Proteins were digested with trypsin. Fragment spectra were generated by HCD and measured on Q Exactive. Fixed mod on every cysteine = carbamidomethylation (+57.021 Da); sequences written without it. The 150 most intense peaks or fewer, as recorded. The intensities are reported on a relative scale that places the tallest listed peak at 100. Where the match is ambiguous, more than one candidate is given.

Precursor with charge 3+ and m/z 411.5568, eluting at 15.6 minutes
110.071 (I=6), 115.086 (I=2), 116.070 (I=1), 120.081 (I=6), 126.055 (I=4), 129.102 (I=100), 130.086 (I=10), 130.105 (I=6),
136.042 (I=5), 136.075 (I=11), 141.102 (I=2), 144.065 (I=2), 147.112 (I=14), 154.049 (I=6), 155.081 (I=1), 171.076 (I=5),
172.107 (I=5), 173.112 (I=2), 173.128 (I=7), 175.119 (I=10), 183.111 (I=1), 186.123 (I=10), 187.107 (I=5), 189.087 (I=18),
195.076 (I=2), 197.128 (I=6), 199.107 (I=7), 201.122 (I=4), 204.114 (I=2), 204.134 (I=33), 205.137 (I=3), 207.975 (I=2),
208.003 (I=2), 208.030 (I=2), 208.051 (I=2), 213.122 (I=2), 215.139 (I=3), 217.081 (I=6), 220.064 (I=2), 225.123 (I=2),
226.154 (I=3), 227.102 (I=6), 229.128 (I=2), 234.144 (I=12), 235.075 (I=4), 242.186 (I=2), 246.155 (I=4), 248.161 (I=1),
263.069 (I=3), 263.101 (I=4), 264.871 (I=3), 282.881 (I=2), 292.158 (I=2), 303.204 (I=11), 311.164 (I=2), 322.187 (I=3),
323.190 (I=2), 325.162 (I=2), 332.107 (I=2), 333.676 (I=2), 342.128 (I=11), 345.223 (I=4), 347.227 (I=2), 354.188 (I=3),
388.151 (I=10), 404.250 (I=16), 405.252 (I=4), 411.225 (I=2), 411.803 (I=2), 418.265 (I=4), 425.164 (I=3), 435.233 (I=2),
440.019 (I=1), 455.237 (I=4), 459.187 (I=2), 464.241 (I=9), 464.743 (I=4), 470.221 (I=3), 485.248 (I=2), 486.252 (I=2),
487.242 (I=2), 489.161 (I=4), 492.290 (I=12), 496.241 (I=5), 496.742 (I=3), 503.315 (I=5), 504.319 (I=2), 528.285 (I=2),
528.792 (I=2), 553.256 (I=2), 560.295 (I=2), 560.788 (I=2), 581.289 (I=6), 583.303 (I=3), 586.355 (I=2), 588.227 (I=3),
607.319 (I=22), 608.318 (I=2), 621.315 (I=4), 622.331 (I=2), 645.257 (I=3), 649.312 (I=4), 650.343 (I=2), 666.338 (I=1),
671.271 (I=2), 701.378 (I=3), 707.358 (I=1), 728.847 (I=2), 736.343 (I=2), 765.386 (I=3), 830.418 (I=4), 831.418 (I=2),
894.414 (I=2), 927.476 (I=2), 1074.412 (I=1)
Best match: IKPEDM[Oxidation]VTVGK
Confidence: firm, 99%
Chemical formula: C53H93N13O18S | Calculated mass: 1231.6482 Da | Share of listed intensity explained: 48% | Cleavages seen: 10 of 10 | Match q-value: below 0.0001 | Order not shown by the fragments: none
Annotation: 147.112 y1 +K | 204.134 y2 +G | 303.204 y3 +V | 404.250 y4 +T | 503.315 y5 +V | 650.343 y6 +M[Oxidation] | 765.386 y7 +D | 894.414 y8 +E | 496.241 y9(2+) +P | 560.295 y10(2+) +K | 242.186 b2 +IK | 583.303 b5 +PED | 292.158 b5(2+) | 129.102 y1-H2O | 130.086 y1-NH3 | 186.123 y2-H2O | 187.107 y2-NH3 | 586.355 y6-CH4SO | 701.378 y7-CH4SO | 830.418 y8-CH4SO | 927.476 y9-CH4SO | 464.241 y9-CH4SO(2+) | 487.242 y9-H2O(2+) | 528.285 y10-CH4SO(2+) | 342.128 int(PED) | 470.221 int(KPED) | 489.161 int(PEDM[Oxidation]) | 130.105 y1-H2O isotope | 205.137 y2 isotope | 405.252 y4 isotope | 464.743 y9-CH4SO(2+) isotope | 496.742 y9(2+) isotope | 504.319 y5 isotope | 831.418 y8-CH4SO isotope